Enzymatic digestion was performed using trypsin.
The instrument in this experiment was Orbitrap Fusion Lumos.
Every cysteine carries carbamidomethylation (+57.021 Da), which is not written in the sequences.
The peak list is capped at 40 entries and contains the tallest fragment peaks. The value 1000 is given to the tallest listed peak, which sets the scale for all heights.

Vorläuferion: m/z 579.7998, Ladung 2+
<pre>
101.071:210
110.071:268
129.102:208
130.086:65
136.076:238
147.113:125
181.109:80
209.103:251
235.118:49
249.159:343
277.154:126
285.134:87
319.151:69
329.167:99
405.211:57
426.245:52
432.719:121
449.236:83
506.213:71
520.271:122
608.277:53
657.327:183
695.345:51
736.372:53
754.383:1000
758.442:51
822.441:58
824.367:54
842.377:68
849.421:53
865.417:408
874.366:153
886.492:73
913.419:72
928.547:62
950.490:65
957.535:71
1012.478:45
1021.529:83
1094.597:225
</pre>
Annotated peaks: 147.113: y1, 822.441: y8, 950.490: y9, 1021.529: y10, 209.103: b2, 695.345: b7, 842.377: b8, 913.419: b9, 1012.478: b10, 129.102: y1-H2O, 130.086: y1-NH3, 758.442: y8-CH4SO, 886.492: y9-CH4SO, 957.535: y10-CH4SO, 319.151: b3-H2O, 824.367: b8-H2O, 849.421: b9-CH4SO, 181.109: a2, 101.071: imm(Q), 110.071: imm(H)
Assignment: HAQSGTIM[Oxidation]AVK
Chance of being right: 99%
Alternative assignments: n/a
Chemical formula: C48H83N15O16S
Monoisotopic mass: 1157.5863 Da
Matched intensity: 36%
Observed mass: 1157.585 Da
Order not fixed by the main ion series: S4-I7